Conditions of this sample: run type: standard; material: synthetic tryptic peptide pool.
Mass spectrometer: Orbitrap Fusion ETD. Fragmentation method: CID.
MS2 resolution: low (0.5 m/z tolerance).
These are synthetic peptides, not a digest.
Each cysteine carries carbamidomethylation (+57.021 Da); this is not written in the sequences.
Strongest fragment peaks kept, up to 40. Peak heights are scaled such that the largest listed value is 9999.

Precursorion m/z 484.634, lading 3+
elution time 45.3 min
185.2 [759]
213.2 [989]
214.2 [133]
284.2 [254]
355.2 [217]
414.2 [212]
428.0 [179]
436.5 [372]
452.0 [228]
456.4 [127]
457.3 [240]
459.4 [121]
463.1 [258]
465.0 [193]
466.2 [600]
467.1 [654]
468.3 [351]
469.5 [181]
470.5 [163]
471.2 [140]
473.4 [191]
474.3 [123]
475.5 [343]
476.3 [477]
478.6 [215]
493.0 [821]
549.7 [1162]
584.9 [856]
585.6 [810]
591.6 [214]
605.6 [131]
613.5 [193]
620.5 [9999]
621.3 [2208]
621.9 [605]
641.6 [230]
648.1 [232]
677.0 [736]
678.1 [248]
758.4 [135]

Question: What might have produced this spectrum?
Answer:
  VLAALLPVTGRWR (0.99)

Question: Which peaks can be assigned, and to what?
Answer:
y11^2: 620.5
y9^2: 549.7
b2: 213.2
y10^2: 584.9
y8^2: 493.0
a2: 185.2
y12^2: 677.0
y7^2: 436.5
b5: 468.3
b3: 284.2
b4: 355.2